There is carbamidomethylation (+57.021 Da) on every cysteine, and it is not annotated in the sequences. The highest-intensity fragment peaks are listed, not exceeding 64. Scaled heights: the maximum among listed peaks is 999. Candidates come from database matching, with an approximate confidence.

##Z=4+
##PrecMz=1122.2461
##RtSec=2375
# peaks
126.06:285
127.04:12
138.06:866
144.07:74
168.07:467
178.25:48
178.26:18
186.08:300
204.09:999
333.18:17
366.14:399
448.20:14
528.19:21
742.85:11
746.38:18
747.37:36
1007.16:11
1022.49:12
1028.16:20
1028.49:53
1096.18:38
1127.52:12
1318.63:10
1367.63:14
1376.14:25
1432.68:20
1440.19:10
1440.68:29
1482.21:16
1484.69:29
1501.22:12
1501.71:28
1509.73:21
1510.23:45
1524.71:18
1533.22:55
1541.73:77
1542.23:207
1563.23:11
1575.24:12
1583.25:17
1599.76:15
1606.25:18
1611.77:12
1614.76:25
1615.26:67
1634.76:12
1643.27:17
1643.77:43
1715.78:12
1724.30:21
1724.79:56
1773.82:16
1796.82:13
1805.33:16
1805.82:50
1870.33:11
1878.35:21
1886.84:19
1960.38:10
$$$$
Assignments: nothing assigned
Call: unidentified
Precursor neutral mass: 4484.955 Da

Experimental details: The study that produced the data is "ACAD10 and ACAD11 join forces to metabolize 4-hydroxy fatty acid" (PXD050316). The biological source of the sample is Homo sapiens. Sample details: material: cell lysate affinity pull-down; extract: anti-HA pull-down. Proteins were cut into peptides with Glu-C. Mass spectrometer Orbitrap Fusion Lumos, fragmentation HCD.